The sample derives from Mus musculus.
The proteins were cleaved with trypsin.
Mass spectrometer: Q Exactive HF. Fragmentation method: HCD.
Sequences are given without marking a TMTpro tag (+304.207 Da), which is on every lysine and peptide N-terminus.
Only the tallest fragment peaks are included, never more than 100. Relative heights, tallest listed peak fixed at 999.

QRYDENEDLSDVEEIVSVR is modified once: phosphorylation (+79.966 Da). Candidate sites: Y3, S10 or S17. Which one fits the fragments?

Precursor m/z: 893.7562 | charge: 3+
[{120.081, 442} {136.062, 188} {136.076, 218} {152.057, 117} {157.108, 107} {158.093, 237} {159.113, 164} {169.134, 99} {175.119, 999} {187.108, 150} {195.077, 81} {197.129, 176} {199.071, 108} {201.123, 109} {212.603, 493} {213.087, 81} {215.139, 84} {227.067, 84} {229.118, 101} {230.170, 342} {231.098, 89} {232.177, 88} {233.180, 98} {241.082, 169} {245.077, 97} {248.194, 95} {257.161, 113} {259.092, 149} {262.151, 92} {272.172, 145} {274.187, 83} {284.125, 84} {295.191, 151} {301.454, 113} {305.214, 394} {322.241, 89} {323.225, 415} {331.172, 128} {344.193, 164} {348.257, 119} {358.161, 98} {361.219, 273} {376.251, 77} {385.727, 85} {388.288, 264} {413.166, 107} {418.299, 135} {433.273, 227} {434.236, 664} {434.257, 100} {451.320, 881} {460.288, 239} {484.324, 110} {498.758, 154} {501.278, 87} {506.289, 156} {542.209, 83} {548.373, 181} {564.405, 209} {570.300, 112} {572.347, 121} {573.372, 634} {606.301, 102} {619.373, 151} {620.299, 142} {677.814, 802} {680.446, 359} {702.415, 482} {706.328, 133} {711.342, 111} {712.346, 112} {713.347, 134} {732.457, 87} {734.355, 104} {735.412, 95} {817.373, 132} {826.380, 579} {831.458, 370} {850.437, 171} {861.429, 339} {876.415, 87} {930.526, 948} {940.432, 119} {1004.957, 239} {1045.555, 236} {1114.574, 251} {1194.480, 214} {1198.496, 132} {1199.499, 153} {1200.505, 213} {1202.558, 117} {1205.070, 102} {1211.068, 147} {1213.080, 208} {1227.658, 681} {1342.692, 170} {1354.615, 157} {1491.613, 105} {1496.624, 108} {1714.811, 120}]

b4++ at 434.236, b8++ at 677.814 and b8 at 1354.615 can be explained by S10 but not by Y3. Agreement with y5 at 573.372, y6 at 702.415 and y8 at 930.526 is found for S10 but not for S17. Result: site S10, QRYDENEDLS[+79.9663]DVEEIVSVR.

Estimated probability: 99%
Peak assignments:
175.119,y1
274.187,y2
361.219,y3
460.288,y4
573.372,y5
702.415,y6
831.458,y7
930.526,y8
1045.555,y9
433.273,b1
295.191,b2++
434.236,b4++
498.758,b5++
620.299,b7++
1354.615,b8
677.814,b8++
734.355,b9++
157.108,y1-H2O
158.093,y1-NH3
257.161,y2-NH3
344.193,y3-NH3
1114.574,y10-H3PO4
1227.658,y11-H3PO4
1342.692,y12-H3PO4
1714.811,y15-H3PO4
572.347,b2-NH3
735.412,b3-NH3
850.437,b4-NH3
826.380,b11-H3PO4++
940.432,b13-H3PO4++
1004.957,b14-H3PO4++
159.113,int(VS-CO)
187.108,int(VS)
201.123,int(DL-CO)
227.067,int(DE-H2O)
229.118,int(DL)
231.098,int(EE-CO)
241.082,int(EE-H2O)
245.077,int(DE)
259.092,int(EE)
358.161,int(EDL)
136.076,immonium Y
305.214,cleaved tag